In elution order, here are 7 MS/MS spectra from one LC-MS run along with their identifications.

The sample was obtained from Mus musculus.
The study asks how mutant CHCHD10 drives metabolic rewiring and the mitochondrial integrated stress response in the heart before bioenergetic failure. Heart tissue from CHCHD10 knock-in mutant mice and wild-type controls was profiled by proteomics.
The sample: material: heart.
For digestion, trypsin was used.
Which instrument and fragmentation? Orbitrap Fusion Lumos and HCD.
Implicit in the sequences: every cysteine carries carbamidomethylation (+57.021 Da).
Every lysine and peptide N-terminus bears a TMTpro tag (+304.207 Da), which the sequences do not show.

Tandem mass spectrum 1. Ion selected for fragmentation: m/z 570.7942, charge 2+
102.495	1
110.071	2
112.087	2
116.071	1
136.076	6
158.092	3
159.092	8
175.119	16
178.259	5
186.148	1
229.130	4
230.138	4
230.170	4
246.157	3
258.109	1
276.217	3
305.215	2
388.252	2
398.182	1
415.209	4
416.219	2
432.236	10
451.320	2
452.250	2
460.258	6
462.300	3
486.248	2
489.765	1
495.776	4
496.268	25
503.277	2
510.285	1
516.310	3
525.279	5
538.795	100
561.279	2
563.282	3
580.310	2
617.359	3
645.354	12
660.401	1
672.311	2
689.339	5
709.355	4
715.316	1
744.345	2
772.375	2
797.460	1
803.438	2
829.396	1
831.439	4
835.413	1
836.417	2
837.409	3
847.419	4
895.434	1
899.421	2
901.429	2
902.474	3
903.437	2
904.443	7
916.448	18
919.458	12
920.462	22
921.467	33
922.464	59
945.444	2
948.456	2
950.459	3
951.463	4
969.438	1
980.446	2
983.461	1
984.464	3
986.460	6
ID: M[+15.9949]AGAM[+15.9949]PAR
How sure: 0.90
Mass error: -1.2 ppm
Source protein: Aryl hydrocarbon receptor nuclear translocator 2 (Arnt2, Q61324)
Residues: 35-42
Labelled peaks: y(1) 175.119, y(2) 246.157, y(5) 561.279, y(7) 689.339, b(1) 452.250, b(3) 580.310, b(6) 895.434, y(1)-NH3 158.092, y(2)-NH3 229.130, y(7)-NH3 672.311, b(3)-CH4SO 516.310, b(6)-CH4SO 831.439, b(7)-CH4SO 902.474, b(7)-H2O 948.456, precursor-CH4SO 2+ 538.795, imm. R-NH3 112.087, intact tag 305.215

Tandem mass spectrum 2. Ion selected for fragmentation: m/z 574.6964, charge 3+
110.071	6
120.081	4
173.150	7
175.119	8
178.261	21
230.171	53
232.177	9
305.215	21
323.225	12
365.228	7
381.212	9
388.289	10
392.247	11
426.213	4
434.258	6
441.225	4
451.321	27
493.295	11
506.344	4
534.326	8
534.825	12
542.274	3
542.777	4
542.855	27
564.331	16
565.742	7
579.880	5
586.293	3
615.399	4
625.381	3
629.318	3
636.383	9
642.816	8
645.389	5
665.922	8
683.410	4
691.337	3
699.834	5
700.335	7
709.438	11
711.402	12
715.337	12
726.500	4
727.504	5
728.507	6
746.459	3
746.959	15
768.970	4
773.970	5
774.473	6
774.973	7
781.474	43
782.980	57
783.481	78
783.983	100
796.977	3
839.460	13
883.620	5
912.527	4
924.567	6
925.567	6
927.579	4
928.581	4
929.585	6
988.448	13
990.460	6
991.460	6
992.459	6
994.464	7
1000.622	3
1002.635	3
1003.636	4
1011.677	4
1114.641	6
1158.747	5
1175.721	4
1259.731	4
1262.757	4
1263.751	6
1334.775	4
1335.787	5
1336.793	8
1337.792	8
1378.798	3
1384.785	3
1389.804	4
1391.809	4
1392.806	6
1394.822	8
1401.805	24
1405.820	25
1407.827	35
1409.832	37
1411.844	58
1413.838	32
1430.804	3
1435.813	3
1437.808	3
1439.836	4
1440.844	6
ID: STAFQKK
How sure: 0.90
Mass error: +0.9 ppm
Source protein: Myosin-binding protein C, cardiac-type (Mybpc3, O70468)
Residues: 358-364
Labelled peaks: y(1) 451.321, y(2) 883.620, y(3) 1011.677, y(3) 2+ 506.344, y(4) 1158.747, y(4) 2+ 579.880, y(5) 2+ 615.399, y(6) 2+ 665.922, b(1) 392.247, b(2) 493.295, b(3) 564.331, b(4) 711.402, b(5) 839.460, b(6) 2+ 636.383, a(4) 683.410, imm. F 120.081, intact tag 305.215

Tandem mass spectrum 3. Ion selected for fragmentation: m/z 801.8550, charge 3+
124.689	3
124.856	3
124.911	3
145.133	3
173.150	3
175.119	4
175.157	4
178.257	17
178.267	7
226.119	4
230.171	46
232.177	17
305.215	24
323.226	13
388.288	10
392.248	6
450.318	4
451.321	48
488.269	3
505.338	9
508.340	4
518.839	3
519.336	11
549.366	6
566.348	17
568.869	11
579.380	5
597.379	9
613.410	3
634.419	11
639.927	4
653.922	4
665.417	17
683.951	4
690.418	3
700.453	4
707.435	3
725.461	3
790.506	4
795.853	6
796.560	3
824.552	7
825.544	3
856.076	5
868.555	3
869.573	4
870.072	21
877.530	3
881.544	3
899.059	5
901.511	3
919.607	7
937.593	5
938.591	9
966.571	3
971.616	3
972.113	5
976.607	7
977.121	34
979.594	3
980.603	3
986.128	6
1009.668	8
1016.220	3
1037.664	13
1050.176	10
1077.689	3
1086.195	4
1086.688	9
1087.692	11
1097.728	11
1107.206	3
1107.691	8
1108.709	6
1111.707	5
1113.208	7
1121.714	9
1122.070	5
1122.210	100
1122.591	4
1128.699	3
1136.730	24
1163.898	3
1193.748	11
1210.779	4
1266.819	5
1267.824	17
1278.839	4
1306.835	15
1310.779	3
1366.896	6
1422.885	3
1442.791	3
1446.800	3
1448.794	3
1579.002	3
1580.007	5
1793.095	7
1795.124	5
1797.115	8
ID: SKGGVVGIKVDK
How sure: 0.99
Mass error: +2.7 ppm
Labelled peaks: y(1) 451.321, y(2) 566.348, y(3) 665.417, y(4) 1097.728, y(4) 2+ 549.366, y(6) 1267.824, y(6) 2+ 634.419, y(7) 1366.896, y(7) 2+ 683.951, y(10) 1580.007, y(10) 2+ 790.506, b(1) 392.248, b(2) 824.552, b(4) 938.591, b(5) 1037.664, b(5) 2+ 519.336, b(6) 1136.730, b(6) 2+ 568.869, b(7) 1193.748, b(7) 2+ 597.379, b(8) 1306.835, b(8) 2+ 653.922, b(9) 2+ 870.072, b(10) 2+ 919.607, b(11) 2+ 977.121, a(2) 796.560, a(5) 1009.668, a(8) 1278.839, precursor-H2O 3+ 795.853, intact tag 305.215

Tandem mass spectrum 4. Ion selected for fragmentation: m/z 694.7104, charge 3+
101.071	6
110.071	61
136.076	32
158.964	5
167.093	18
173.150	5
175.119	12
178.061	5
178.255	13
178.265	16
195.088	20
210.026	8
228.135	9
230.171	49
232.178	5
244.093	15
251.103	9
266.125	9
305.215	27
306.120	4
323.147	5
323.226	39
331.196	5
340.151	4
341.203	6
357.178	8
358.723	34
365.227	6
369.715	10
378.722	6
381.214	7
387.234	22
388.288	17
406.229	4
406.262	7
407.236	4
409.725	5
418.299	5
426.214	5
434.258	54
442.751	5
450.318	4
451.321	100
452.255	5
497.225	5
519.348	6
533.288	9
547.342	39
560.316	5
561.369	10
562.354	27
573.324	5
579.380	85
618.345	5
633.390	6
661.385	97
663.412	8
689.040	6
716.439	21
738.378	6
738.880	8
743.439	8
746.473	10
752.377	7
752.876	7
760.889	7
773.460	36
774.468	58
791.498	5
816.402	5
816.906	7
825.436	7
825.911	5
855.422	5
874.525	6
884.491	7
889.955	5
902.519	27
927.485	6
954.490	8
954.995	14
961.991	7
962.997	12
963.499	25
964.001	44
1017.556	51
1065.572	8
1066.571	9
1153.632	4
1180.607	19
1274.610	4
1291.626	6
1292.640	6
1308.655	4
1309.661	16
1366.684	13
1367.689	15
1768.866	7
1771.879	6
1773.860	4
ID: EINLQDYEGHQK
How sure: 0.99
Mass error: +2.6 ppm
Labelled peaks: y(1) 451.321, y(2) 579.380, y(3) 716.439, y(3) 2+ 358.723, y(4) 773.460, y(4) 2+ 387.234, y(6) 1065.572, y(6) 2+ 533.288, y(8) 1308.655, b(1) 434.258, b(2) 547.342, b(3) 661.385, b(4) 774.468, b(6) 1017.556, b(8) 1309.661, b(9) 1366.684, b(10) 2+ 752.377, b(11) 2+ 816.402, y(2)-H2O 561.369, y(2)-NH3 562.354, y(4)-NH3 2+ 378.722, y(5)-H2O 884.491, y(5)-H2O 2+ 442.751, b(8)-NH3 1292.640, a(1) 406.262, a(2) 519.348, a(3) 633.390, a(4) 746.473, precursor-NH3 3+ 689.040, internal GH-CO 167.093, internal GH 195.088, internal IN 228.135, internal QD 244.093, internal HQ 266.125, internal GHQ 323.147, internal LQD 357.178, imm. Q 101.071, imm. H 110.071, imm. Y 136.076, intact tag 305.215, b(10) 2+ isotope 752.876, b(11) 2+ isotope 816.906, y(6) isotope 1066.571, b(9) isotope 1367.689

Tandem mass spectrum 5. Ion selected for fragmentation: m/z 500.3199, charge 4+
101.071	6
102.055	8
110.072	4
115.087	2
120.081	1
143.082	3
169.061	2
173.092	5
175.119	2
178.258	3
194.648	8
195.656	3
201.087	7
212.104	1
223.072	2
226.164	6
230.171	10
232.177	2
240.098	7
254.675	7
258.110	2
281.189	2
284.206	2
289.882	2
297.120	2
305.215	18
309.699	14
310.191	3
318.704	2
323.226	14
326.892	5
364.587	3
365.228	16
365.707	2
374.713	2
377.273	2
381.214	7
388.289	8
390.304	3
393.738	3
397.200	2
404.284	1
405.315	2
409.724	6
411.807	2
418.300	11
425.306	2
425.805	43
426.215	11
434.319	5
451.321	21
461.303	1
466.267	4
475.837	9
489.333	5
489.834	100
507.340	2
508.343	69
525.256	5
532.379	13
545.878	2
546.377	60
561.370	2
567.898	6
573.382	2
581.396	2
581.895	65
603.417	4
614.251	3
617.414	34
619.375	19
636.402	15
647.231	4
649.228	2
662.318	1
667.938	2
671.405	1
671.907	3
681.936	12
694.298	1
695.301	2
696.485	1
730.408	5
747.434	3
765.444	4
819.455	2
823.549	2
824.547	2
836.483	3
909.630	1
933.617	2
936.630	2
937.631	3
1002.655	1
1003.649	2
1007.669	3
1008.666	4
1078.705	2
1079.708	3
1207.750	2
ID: LKQLAAEQGK
How sure: 0.99
Mass error: +2.5 ppm
Source protein: Electron transfer flavoprotein-ubiquinone oxidoreductase, mitochondrial (Etfdh, Q921G7)
Residues: 86-95
Labelled peaks: y(1) 451.321, y(1) 2+ 226.164, y(2) 508.343, y(2) 2+ 254.675, y(3) 636.402, y(3) 2+ 318.704, y(4) 765.444, y(5) 836.483, b(1) 418.300, b(2) 2+ 425.805, b(3) 2+ 489.834, b(4) 2+ 546.377, b(5) 2+ 581.895, b(6) 2+ 617.414, b(7) 2+ 681.936, y(3)-NH3 619.375, y(3)-NH3 2+ 310.191, y(4)-H2O 747.434, y(4)-NH3 2+ 374.713, y(5)-NH3 819.455, b(5)-NH3 2+ 573.382, a(1) 390.304, internal AA-CO 115.087, internal AA 143.082, internal AE-CO 173.092, internal AE 201.087, internal EQ-H2O 240.098, internal EQ 258.110, internal KQ 561.370, imm. Q 101.071, imm. E 102.055, intact tag 305.215

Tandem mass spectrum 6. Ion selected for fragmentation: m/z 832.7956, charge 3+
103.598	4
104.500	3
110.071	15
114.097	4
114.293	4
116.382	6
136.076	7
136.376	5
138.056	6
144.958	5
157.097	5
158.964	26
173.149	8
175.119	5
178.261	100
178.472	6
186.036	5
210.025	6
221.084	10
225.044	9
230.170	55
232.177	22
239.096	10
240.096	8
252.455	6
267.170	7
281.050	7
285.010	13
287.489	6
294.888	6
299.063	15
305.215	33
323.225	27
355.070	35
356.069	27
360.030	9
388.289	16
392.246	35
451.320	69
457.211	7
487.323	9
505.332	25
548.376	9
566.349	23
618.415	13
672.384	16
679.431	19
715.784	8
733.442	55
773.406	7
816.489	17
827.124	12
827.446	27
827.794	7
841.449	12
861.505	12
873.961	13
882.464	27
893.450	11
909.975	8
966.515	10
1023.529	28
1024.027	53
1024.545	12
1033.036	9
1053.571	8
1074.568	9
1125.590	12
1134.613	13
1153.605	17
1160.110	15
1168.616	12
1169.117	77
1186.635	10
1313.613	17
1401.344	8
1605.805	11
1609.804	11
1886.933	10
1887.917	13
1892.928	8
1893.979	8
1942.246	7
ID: SIIDQYELREEHLDK
How sure: 0.99
Mass error: +5.3 ppm
Source protein: Beta-taxilin (Txlnb, Q8VBT1)
Residues: 287-301
Labelled peaks: y(1) 451.320, y(2) 566.349, y(3) 679.431, y(4) 816.489, y(6) 1074.568, y(8) 2+ 672.384, y(11) 2+ 882.464, b(1) 392.246, b(2) 505.332, b(3) 618.415, b(4) 733.442, b(5) 861.505, b(7) 1153.605, b(14) 2+ 1023.529, y(11)-NH3 2+ 873.961, b(2)-H2O 487.323, precursor-NH3 3+ 827.124, imm. H 110.071, imm. Y 136.076, intact tag 305.215, b(14) 2+ isotope 1024.027

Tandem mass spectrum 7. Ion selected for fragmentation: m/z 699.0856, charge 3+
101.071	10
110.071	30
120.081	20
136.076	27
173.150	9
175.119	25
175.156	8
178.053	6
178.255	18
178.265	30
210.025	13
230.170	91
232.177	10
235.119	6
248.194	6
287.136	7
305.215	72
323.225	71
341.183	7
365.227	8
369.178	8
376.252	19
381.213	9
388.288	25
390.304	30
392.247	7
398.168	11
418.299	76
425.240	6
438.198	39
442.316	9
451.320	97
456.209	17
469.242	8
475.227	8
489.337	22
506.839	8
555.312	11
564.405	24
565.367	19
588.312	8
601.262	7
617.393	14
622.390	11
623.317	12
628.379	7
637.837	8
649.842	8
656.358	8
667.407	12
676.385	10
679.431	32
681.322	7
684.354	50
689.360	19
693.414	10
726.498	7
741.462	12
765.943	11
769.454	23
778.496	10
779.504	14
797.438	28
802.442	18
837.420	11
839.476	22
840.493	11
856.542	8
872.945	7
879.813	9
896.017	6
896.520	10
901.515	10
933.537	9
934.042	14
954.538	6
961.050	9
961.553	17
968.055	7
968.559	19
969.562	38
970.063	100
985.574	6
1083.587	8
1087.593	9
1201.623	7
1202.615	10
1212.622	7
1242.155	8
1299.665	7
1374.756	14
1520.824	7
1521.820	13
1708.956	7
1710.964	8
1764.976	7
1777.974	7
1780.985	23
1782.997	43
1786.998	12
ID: IFGFANEEKK
How sure: 0.99
Mass error: +2.6 ppm
Source protein: Macrophage mannose receptor 1 (Mrc1, Q61830)
Residues: 958-967
Labelled peaks: y(1) 451.320, y(2) 2+ 442.316, y(3) 2+ 506.839, y(5) 2+ 628.379, y(8) 2+ 765.943, y(9) 2+ 839.476, b(1) 418.299, b(2) 565.367, b(3) 622.390, b(4) 769.454, b(5) 840.493, b(6) 954.538, b(7) 1083.587, b(8) 1212.622, a(1) 390.304, a(4) 741.462, precursor-NH3 3+ 693.414, imm. F 120.081, intact tag 305.215